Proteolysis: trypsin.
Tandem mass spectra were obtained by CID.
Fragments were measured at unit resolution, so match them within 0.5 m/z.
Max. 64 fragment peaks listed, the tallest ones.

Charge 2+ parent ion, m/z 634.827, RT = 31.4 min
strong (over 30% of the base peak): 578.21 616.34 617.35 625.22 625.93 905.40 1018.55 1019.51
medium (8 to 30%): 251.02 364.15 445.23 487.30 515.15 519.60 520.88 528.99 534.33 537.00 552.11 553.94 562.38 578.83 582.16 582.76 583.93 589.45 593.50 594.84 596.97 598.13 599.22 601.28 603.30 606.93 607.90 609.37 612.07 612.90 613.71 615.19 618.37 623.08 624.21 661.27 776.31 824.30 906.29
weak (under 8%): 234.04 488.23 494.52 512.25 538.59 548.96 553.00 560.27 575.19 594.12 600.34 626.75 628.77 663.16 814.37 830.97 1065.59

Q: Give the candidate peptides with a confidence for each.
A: IHLEDTDIQGK (near certain)

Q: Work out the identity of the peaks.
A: {"234.04": "b2-NH3", "251.02": "b2", "364.15": "b3", "445.23": "y4", "560.27": "y5", "578.21": "y10++", "625.93": "prec-H2O++", "661.27": "y6", "776.31": "y7", "824.30": "b7", "905.40": "y8", "906.29": "y8 13C", "1018.55": "y9", "1019.51": "y9 13C", "1065.59": "b9"}